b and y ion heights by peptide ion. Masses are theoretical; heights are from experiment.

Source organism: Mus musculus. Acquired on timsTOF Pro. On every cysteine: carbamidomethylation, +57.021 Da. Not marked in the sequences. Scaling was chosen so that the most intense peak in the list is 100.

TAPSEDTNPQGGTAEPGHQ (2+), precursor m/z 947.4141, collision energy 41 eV
438.210	73	y4+
567.252	98	y5+
638.289	46	y6+
739.337	55	y7+
796.358	11	y8+
816.337	74	b8+
853.380	100	y9+
1078.491	39	y11+

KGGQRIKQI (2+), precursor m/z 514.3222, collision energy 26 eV
371.204	21	b4+
388.255	20	y3+
501.340	23	y4+
527.305	22	b5+
640.389	66	b6+
657.441	27	y5+
768.484	76	b7+
785.499	16	y6+
842.521	25	y7+
896.542	12	b8+
899.542	100	y8+

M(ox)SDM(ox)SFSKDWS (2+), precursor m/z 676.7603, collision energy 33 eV
350.102	45	b3+
407.156	57	y3+
497.137	48	b4+
535.251	60	y4+
584.169	54	b5+
622.283	100	y5+
731.237	29	b6+
769.352	43	y6+
818.270	57	b7+
856.384	35	y7+
946.365	14	b8+
1003.419	50	y8+
1061.391	84	b9+

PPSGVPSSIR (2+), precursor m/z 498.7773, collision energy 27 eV
339.166	18	b4+
438.235	32	b5+
462.267	44	y4+
559.320	78	y5+
622.320	39	b7+
658.388	59	y6+
709.352	26	b8+
715.410	25	y7+
802.442	48	y8+
899.495	100	y9+

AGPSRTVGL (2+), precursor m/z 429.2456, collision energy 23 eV
313.151	57	b4+
389.239	34	y4+
469.252	33	b5+
545.341	30	y5+
570.299	45	b6+
632.373	49	y6+
669.368	42	b7+
726.389	90	b8+
729.425	100	y7+
786.447	81	y8+

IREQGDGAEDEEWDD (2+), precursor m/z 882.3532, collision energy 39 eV
435.151	82	y3+
527.294	100	b4+
564.194	46	y4+
699.342	22	b6+
756.363	54	b7+
808.263	36	y6+
827.401	45	b8+
937.306	54	y7+
1065.364	26	y9+